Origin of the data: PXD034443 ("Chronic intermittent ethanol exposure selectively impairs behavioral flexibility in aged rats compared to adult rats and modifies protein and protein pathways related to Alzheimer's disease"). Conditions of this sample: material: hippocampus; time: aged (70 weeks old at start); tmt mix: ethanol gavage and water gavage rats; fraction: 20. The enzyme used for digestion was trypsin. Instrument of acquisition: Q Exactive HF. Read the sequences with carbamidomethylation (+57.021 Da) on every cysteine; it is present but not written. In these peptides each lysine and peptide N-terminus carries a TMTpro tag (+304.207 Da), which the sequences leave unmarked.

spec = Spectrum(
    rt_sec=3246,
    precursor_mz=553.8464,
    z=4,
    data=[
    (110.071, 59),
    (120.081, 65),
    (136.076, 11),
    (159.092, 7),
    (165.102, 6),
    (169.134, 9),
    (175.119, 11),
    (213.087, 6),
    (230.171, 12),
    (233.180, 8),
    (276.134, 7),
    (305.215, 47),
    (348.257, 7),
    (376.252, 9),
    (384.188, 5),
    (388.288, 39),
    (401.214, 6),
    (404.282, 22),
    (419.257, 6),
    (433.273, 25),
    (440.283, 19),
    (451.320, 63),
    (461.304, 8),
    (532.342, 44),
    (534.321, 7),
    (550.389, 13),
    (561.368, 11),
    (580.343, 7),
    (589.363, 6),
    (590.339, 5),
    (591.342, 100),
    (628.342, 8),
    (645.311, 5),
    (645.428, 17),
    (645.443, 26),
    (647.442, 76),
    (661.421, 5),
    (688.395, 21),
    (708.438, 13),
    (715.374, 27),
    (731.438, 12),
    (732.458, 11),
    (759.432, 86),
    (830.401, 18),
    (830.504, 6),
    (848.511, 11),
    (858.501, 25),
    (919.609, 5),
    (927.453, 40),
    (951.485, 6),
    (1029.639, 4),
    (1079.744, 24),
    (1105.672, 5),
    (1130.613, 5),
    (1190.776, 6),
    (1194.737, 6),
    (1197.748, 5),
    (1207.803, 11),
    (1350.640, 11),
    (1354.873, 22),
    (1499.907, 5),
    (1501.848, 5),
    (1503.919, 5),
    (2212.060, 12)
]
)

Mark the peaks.
- y1, 451.320
- y2, 550.389
- y3, 647.442
- y4, 1079.744
- y5, 1207.803
- y6, 1354.873
- b1, 376.252
- b3, 534.321
- b4, 591.342
- b5, 688.395
- b6, 759.432
- b7, 858.501
- y5-NH3, 1190.776
- a1, 348.257
- a6, 731.438
- a7, 830.504
- int(FQ), 276.134
- int(QK), 561.368
- int(FQK), 708.438
- immonium F, 120.081
- tag ion, 305.215

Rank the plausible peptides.
ATGGPAVFQKPVK [very high]